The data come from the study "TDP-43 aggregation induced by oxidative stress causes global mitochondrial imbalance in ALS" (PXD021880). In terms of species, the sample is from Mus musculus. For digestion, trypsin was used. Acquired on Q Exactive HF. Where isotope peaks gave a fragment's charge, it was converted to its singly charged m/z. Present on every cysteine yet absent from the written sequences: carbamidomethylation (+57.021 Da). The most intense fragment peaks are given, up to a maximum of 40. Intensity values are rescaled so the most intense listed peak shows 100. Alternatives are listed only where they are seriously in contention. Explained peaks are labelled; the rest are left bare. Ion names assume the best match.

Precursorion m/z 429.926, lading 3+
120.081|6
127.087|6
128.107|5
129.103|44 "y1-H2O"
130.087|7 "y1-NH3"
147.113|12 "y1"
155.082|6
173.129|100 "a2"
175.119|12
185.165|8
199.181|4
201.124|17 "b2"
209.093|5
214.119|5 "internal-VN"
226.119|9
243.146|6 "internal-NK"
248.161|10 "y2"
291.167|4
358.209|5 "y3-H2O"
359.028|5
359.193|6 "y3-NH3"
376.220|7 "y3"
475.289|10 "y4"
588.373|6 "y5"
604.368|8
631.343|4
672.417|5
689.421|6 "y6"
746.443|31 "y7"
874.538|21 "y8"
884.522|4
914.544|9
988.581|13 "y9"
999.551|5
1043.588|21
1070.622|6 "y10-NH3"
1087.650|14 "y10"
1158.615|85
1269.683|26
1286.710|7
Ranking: {"SLVNKGTLVQTK": "confident, 99%"}
Mods: none
Formula: C56H102N16O18
Calculated mass: 1286.7558 Da
Intensity explained: 57%
Cleavages seen: 10 of 11
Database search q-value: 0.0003
Protein: Histone H1.1 (H1-1, P43275)
Species: Mus musculus